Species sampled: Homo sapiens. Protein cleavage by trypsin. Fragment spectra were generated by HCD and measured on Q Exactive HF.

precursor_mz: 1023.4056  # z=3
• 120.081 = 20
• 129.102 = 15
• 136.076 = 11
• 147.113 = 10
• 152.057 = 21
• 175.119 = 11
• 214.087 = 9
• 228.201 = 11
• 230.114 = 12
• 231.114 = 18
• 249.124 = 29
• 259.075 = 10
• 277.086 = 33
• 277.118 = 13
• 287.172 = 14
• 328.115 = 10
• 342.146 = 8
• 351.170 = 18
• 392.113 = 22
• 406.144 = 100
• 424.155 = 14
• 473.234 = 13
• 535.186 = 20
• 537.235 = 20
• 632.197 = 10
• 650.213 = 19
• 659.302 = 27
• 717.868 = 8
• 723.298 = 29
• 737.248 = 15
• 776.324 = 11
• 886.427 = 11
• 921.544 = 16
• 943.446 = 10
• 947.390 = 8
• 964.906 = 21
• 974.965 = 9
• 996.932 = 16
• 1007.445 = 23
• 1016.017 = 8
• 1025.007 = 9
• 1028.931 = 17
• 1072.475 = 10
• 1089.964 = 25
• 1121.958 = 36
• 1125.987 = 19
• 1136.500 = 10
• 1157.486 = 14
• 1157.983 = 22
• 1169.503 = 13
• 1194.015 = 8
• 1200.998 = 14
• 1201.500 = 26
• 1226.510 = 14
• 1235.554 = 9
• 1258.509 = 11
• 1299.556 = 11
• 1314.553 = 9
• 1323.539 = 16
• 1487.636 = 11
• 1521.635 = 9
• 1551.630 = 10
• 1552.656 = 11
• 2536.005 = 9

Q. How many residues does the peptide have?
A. Its length is 29 residues.

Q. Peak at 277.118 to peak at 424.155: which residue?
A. The step is 147.037; methionine (M) with oxidation has residue mass 147.035 and matches it.

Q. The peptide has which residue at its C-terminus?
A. K = lysine.

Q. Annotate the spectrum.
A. 120.081: Imm-F, 129.102: y1-H2O, 136.076: Imm-Y, 147.113: y1, 230.114: internal-GAT, 249.124: a2, 259.075: internal-M[Oxidation]E-H2O, 277.086: internal-M[Oxidation]E, 277.118: b2, 287.172: y3-CH4SO, 351.170: y3, 392.113: internal-M[Oxidation]ED, 406.144: b3-H2O, 424.155: b3, 473.234: y5-CH4SO, 535.186: b4-H2O, 537.235: y5, 650.213: b5-H2O, 659.302: y7-CH4SO, 723.298: y7, 737.248: b6-H2O, 776.324: y15(2+), 886.427: y10-CH4SO, 943.446: y11-CH4SO, 964.906: y18(2+), 996.932: y20-CH4SO(2+), 1007.445: y11, 1028.931: y20(2+), 1089.964: y22-CH4SO(2+), 1121.958: y22(2+), 1136.500: y12, 1157.486: y23(2+), 1157.983: y23(2+)+i, 1200.998: y24(2+), 1201.500: y24(2+)+i, 1226.510: y25-CH4SO(2+), 1235.554: y13-CH4SO, 1258.509: y25(2+), 1299.556: y13, 1487.636: y15-CH4SO, 1551.630: y15

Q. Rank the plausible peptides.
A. EFM[Oxidation]EDSAGEGATEFHDYEGGGIGEGEGM[Oxidation]K (firm, 99%)

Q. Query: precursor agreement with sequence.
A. The calculated m/z comes out at 1023.4063, for an error of -0.7 ppm.

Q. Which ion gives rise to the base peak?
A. You are looking at b3-H2O at m/z 406.144, which corresponds to the first 3 residues (EFM), charge 1+ after loss of water.